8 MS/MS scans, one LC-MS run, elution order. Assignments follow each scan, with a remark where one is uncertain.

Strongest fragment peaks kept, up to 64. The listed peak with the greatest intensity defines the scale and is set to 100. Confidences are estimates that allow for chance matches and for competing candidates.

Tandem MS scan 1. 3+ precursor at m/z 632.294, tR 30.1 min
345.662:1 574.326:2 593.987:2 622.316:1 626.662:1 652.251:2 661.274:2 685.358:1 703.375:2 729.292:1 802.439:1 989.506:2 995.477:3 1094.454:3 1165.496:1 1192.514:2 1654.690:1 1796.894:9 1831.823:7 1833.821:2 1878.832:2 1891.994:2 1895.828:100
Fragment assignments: b7 = 703.375, y10 = 1192.514, b6 = 574.326, y11++ = 661.274, b7-H2O = 685.358, b8 = 802.439
Candidates:
1. GISSTKEVLDEDTDEEK | low
Neutral mass: 1893.860 Da

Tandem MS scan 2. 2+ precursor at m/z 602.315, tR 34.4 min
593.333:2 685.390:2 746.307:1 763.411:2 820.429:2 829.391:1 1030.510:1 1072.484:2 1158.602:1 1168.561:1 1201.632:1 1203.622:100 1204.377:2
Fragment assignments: precursor = 1203.622, y8 = 820.429, y7 = 763.411, b8 = 829.391
Candidates:
1. [Acetyl]-ANRGPAYGLSR | fairly high
Modified residues: acetylation on the N-terminus | Monoisotopic mass: 1202.6156 Da | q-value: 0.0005 | Organism: Homo sapiens | Neutral mass: 1202.615 Da | Order taken from the database: A1-R3, P5-G8, L9-R11

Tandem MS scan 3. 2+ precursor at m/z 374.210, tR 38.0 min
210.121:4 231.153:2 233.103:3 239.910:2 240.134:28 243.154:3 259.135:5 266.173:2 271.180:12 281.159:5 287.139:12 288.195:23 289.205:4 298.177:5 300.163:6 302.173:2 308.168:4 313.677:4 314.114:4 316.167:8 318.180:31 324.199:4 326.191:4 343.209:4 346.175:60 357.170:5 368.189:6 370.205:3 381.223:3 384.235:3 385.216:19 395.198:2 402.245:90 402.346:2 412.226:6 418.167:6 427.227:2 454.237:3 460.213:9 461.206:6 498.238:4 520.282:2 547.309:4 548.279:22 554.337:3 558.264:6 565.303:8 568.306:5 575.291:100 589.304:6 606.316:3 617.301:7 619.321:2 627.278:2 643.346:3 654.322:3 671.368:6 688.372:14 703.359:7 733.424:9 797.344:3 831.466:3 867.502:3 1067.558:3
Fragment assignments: no ion series assigned
Candidates: no confident match
Neutral mass: 746.405 Da

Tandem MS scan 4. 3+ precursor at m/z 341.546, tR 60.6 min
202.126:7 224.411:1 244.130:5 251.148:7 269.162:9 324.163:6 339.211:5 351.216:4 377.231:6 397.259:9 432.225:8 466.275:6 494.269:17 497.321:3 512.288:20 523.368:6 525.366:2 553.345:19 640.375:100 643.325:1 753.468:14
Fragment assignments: y6 = 640.375, y5 = 553.345, y7 = 753.468, y3 = 397.259, int. LH = 251.148, y7++ = 377.231, int. SGV = 244.130
Candidates:
1. GLVLSGVLHK | fairly high
Modified residues: none | Monoisotopic mass: 1021.6284 Da | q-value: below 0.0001 | Organism: Homo sapiens | Neutral mass: 1021.616 Da | Order taken from the database: G1-V3, G6-V7, L8-K10

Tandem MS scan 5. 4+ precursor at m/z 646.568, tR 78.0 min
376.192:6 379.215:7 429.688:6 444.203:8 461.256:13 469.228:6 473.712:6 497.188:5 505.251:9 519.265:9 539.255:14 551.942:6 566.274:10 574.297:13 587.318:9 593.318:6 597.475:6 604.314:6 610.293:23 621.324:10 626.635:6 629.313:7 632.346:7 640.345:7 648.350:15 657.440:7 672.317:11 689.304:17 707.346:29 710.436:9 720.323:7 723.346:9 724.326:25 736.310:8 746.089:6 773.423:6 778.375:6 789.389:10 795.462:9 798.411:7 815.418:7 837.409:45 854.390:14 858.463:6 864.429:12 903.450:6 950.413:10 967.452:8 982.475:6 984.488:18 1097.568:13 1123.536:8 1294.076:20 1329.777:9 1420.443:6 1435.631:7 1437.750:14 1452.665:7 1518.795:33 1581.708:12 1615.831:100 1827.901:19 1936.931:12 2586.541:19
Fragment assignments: y14 = 1615.831, y7 = 837.409, y13 = 1518.795, b6 = 707.346, y6 = 724.326, y5 = 610.293, y8 = 984.488, y4 = 539.255, b7 = 854.390, y9 = 1097.568, b4-NH3 = 461.256, b8-H2O = 950.413, int. PGNLH = 519.265, y8-NH3 = 967.452, int. PGNLHL = 632.346, b3 = 379.215, y3 = 376.192
Candidates:
1. QHIVNDM[Oxidation]NPGNLHLFINAYNSR | high
Modified residues: oxidation on M7 | Monoisotopic mass: 2582.2448 Da | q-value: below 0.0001 | Organism: Homo sapiens | Neutral mass: 2582.243 Da | Order taken from the database: Q1-I3, V4-D6, G10-H13, N20-R22

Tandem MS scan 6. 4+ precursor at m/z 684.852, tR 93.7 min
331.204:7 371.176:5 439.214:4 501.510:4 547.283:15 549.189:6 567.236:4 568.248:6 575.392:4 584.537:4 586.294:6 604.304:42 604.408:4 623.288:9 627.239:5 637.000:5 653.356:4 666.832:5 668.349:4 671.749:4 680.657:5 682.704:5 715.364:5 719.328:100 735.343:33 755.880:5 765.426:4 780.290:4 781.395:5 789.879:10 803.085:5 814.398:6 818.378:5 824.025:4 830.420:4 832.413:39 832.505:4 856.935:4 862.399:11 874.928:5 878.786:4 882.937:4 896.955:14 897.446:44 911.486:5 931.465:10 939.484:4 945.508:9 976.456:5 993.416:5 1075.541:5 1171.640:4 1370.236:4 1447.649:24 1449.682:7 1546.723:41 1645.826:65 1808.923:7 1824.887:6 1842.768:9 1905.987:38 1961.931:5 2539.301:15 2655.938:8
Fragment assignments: y7 = 719.328, y15-NH3 = 1645.826, y6 = 604.304, y8 = 832.413, y18 = 1905.987, y5 = 547.283, y9 = 945.508, y3 = 331.204, y6-H2O = 586.294, y10-NH3 = 1075.541, y19+++ = 668.349
Candidates:
1. SVHNGAPAPVSGEKDVVFLLDGSEGVR | fairly high
Modified residues: none | Monoisotopic mass: 2735.3879 Da | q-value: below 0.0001 | Organism: Homo sapiens | Neutral mass: 2735.379 Da | Order taken from the database: S1-A8, V10-F18, S23-E24, G25-R27

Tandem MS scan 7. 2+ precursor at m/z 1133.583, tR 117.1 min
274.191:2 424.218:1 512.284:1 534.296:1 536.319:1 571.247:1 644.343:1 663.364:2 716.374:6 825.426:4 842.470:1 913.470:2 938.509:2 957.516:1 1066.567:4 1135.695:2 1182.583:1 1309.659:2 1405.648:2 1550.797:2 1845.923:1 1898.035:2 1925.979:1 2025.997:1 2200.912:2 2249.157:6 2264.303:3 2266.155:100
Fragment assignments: precursor = 2266.155, b8 = 716.374, y8 = 1066.567, y6 = 825.426, y7 = 938.509, y10 = 1309.659, y15++ = 913.470, y12 = 1550.797, y2 = 274.191, b10 = 957.516, b12-H2O = 1182.583, b6 = 512.284, b5-NH3 = 424.218
Candidates:
1. GALQAAGFQLNEQLYQM[Oxidation]IVR | fairly high
Modified residues: oxidation on M17 | Monoisotopic mass: 2265.1576 Da | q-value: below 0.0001 | Organism: Homo sapiens | Neutral mass: 2265.151 Da | Order taken from the database: G1-A5, G7-F8, Q9-L10, N11-E12, Y15-I18, V19-R20

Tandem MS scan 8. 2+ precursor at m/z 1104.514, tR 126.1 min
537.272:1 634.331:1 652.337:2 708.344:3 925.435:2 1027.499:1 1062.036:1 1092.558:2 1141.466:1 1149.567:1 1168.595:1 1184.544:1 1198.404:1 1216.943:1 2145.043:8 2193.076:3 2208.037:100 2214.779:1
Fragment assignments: precursor = 2208.037, b5 = 652.337, b8 = 925.435, y9 = 1184.544, b5-H2O = 634.331
Candidates:
1. [Gln->pyro-Glu]-QWIQISDAVYHM[Oxidation]VYEQAK | low
Neutral mass: 2207.013 Da

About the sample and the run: The sample was taken from Homo sapiens. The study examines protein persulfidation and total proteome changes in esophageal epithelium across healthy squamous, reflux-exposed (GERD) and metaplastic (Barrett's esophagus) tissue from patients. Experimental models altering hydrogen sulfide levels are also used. Sample details: material: esophageal biopsy. The protease here was trypsin. Measured on timsTOF Pro 2.